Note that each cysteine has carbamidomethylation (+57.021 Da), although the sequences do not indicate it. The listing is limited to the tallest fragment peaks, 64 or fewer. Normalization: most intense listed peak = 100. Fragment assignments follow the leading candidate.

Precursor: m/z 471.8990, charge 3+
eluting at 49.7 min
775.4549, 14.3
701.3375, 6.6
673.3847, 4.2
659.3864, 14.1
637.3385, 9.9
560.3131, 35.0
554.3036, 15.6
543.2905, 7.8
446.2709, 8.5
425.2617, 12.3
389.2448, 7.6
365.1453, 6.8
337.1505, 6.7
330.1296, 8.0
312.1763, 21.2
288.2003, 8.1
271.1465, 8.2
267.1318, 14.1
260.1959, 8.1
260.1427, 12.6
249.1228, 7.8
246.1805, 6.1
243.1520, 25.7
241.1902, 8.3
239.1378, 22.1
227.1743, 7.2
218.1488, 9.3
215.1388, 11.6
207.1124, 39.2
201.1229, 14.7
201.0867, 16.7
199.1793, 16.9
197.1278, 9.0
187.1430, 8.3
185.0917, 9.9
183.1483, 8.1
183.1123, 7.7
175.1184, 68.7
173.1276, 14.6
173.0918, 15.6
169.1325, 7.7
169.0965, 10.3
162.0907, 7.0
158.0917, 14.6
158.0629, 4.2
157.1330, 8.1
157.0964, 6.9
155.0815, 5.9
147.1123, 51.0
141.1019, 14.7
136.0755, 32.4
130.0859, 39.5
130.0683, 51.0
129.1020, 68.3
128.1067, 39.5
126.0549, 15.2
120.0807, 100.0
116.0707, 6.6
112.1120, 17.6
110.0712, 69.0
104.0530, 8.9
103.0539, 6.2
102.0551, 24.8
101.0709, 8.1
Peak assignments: 175.12 [y1+], 312.18 [y2+], 425.26 [y3+], 554.30 [y4+], 701.34 [y5+], 158.06 [b1+], 271.15 [b2+], 158.09 [y1-NH3+], 637.34 [y5-CH4SO+], 130.07 [a1+], 243.15 [a2+], 330.13 [internal AEE], 102.06 [imm E], 104.05 [imm M], 110.07 [imm H]
Top candidate: (+26.02)-MIAEEIM(+15.99)EIHR
Match probability: 0.85
Modifications: an acetaldehyde adduct on the N-terminus and oxidation on M7
Theoretical neutral mass: 1412.6792 Da
Error: -2.9 ppm
Explained intensity: 30%
Backbone bonds with an ion: 7 of 10
Protein: Basic helix-loop-helix ARNT-like protein 1 (BMAL1, O00327)
Location: 498-508
Neutral mass: 1412.675 Da

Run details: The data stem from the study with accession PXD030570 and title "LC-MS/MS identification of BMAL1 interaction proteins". This one is from Homo sapiens. Protein digestion was performed with trypsin. These are HCD spectra acquired on Q Exactive.